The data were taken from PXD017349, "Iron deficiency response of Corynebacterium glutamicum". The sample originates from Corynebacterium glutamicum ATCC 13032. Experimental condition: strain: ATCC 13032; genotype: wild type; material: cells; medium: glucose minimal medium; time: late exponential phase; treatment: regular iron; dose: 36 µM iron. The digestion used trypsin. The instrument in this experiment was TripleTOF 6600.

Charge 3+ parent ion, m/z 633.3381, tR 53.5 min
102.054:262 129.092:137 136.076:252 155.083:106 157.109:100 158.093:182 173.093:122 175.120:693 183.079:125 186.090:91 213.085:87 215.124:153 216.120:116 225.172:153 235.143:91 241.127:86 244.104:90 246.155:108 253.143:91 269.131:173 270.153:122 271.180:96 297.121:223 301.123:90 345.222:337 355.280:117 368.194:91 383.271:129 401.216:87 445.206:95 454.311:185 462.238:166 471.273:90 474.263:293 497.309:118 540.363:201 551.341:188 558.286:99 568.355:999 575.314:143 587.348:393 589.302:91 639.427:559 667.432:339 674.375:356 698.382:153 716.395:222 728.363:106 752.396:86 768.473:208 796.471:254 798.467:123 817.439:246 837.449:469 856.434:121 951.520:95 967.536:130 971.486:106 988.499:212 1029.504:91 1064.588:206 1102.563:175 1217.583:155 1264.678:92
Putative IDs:
- RLIANVENGNTELEGLR [confident]
PTMs: none; Molecular formula: C79H136N26O28; Calculated mass: 1897.0017 Da; Intensity explained: 55%; Bond coverage: 13 of 16; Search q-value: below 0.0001; Species: Corynebacterium glutamicum; Residues whose order the peaks leave open: R1-I3, G15-L16
Labelled peaks:
b5: 568.355
y1: 175.120
a6: 639.427
y5: 587.348
b6: 667.432
y3: 345.222
y4: 474.263
imm(E): 102.054
b7: 796.471
y7: 817.439
y6: 716.395
y9: 988.499
a7: 768.473
a5: 540.363
b4: 454.311
y1-NH3: 158.093
y10: 1102.563
y6-H2O: 698.382
b9: 967.536
b3: 383.271
a3: 355.280
y9-NH3: 971.486
y1-H2O: 157.109
y2-NH3: 271.180